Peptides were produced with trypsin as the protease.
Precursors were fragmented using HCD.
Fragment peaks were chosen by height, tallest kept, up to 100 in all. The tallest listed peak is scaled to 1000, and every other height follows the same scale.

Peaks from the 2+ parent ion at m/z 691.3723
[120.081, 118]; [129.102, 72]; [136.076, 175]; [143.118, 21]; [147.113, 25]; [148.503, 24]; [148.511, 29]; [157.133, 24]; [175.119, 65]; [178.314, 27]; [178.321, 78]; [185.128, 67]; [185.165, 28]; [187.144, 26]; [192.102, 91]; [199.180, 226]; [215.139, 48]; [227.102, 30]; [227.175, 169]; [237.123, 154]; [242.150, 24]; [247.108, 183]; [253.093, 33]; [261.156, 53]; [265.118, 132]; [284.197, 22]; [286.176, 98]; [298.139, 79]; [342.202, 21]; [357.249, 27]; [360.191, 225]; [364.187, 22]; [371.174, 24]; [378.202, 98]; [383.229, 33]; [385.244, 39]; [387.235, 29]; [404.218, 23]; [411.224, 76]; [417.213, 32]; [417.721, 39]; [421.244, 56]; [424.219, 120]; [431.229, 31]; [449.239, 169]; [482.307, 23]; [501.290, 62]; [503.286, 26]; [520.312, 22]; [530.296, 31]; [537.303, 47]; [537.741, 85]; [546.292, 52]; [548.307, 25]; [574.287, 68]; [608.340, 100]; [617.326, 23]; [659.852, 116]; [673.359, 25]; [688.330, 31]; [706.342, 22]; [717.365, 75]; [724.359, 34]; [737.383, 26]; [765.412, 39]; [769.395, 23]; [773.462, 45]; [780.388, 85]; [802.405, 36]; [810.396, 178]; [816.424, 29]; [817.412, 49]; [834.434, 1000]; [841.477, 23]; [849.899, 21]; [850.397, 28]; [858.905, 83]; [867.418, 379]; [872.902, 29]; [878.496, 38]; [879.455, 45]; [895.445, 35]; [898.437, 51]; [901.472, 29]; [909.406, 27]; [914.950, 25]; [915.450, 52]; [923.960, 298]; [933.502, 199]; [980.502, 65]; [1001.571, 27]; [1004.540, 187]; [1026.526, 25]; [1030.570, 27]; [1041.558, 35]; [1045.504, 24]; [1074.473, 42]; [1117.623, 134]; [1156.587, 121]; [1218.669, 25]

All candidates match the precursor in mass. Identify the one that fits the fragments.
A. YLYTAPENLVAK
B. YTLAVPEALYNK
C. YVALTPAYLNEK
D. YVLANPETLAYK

Option: B; peptide: YTLAVPEALYNK. Per candidate, the matched b and y ions number 4 for A, 16 for B, 8 for C and 3 for D.

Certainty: almost certain
Fragment ions: {"834.43": "y7", "360.19": "b3-H2O", "933.50": "y8", "1004.54": "y9", "247.11": "b2-H2O", "136.08": "imm. Y", "449.24": "b4", "237.12": "a2", "1117.62": "y10", "265.12": "b2", "424.22": "y3", "608.34": "y5", "286.18": "internal-TLA", "378.20": "b3", "298.14": "internal-PEA", "411.22": "internal-PEAL", "129.10": "y1-H2O", "574.29": "internal-PEALY", "185.13": "internal-LA", "421.24": "a4", "261.16": "y2", "817.41": "y7-NH3", "215.14": "internal-TL", "537.30": "y4", "417.72": "y7++", "385.24": "internal-TLAV", "530.30": "b5-H2O", "431.23": "b4-H2O", "688.33": "internal-PEALYN", "227.10": "internal-PE", "816.42": "y7-H2O", "737.38": "y6", "187.14": "internal-TL-CO", "1218.67": "y11", "548.31": "b5", "147.11": "y1", "157.13": "internal-LA-CO", "284.20": "internal-LAV", "520.31": "a5"}
Probably mixed in: LIDYLVDEFKK (2+, m/z 691.88): b2 227.18, b3 342.20, y6 765.41, y7 878.50, y8 1041.56, y9 1156.59